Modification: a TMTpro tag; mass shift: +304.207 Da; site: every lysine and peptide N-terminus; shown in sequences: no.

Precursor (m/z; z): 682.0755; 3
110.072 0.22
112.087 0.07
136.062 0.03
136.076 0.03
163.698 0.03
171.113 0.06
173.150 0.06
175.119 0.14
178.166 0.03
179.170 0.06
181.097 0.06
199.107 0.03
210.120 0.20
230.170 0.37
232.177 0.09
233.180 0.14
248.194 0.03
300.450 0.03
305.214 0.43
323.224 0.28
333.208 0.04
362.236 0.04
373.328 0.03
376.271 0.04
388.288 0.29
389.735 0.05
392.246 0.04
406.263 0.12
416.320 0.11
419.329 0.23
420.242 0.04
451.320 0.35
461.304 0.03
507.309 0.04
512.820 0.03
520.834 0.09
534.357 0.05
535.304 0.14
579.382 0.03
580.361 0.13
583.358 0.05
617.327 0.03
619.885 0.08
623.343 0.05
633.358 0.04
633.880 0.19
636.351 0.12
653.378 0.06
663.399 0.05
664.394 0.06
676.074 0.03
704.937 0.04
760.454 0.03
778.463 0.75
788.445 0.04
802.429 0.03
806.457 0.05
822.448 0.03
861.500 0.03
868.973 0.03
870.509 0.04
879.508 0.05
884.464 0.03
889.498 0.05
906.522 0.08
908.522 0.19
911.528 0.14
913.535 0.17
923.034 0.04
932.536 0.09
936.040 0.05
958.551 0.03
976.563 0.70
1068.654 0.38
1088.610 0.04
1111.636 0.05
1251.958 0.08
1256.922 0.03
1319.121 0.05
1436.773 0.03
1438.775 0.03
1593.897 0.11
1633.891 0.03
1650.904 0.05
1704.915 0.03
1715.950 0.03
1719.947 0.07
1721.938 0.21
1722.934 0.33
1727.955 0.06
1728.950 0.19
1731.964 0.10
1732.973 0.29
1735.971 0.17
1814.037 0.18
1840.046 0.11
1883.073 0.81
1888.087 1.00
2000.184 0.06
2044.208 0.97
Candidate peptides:
  TETKPTPTEK: almost certain, 99%
Modified residues: only the fixed ones
Chemical formula: C72[13C]21H157N15[15N]6O28
Calculated mass: 2043.2034 Da
Error: +0.6 ppm
Matched intensity: 36%
Cleavages seen: 8 of 9
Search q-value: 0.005
From protein: Titin (TTN, Q8WZ42)
Position in protein: 33626-33635
Organism: Homo sapiens
Cleavage: one end was not made by the enzyme
Assigned peaks:
  2044.208 prec
  778.463 y4
  976.563 y6
  305.214 cleaved tag
  1068.654 b4
  451.320 y1
  633.880 b6^2
  535.304 b2
  580.361 y2
  406.263 b1
  636.351 b3
  1593.897 b9
  879.508 y5
  583.358 b5^2
  389.735 y4^2
  663.399 y3-H2O
  788.445 b9-H2O^2
  704.937 y7^2
  507.309 a2
  861.500 y5-H2O
  958.551 y6-H2O
  676.074 prec-H2O^3
  760.454 y4-H2O

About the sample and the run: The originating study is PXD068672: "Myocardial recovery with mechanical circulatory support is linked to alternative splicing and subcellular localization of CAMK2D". Species: Homo sapiens. Sample details: material: left ventricular myocardium. Proteolytic enzyme: trypsin. Run on Q Exactive HF-X. Charge deconvolution was applied to those fragments whose charge was readable.